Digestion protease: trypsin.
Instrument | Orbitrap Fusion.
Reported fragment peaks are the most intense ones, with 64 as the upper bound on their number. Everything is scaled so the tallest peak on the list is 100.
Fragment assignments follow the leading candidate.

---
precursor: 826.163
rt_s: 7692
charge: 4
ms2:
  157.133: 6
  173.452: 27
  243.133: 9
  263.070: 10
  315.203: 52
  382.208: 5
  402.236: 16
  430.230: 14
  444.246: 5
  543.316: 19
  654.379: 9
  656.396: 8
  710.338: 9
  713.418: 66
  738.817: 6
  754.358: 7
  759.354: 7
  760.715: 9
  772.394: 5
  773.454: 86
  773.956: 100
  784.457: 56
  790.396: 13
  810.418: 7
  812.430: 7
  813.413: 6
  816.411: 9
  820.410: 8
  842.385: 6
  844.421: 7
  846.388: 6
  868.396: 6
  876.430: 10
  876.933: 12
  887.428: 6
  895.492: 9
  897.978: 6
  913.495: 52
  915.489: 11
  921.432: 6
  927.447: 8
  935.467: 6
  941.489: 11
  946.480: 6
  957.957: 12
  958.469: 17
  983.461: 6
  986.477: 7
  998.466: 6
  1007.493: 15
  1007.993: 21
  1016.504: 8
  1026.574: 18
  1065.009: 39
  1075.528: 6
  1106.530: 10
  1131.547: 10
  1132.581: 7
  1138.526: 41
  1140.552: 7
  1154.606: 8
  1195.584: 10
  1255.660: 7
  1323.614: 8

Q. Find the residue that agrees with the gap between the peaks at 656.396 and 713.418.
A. Spacing 57.022 -> glycine (G), residue mass 57.021.

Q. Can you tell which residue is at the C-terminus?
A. Lysine (K).

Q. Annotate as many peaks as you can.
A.
- 315.20: y3 +PAK
- 430.23: y4 +D
- 543.32: y5 +L
- 656.40: y6 +I
- 713.42: y7 +G
- 784.46: y8 +A
- 913.50: y9 +E
- 1026.57: y10 +I
- 444.25: b4
- 654.38: b6 +PI
- 876.43: b16²⁺
- 957.96: b17²⁺ +Y
- 1007.49: b18²⁺ +V
- 1065.01: b19²⁺ +D
- 710.34: b19³⁺
- 1138.53: b20²⁺ +M[Oxidation]
- 759.35: b20³⁺
- 1323.61: b24²⁺
- 895.49: y9-H2O
- 243.13: int(IE)
- 263.07: int(DM[Oxidation])
- 876.93: b16²⁺ M+1
- 1007.99: b18²⁺ M+1

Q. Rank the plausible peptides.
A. VKESPIGTGFDAYKEEYVDM[Oxidation]IEAGILDPAK
Assignment confidence: very strong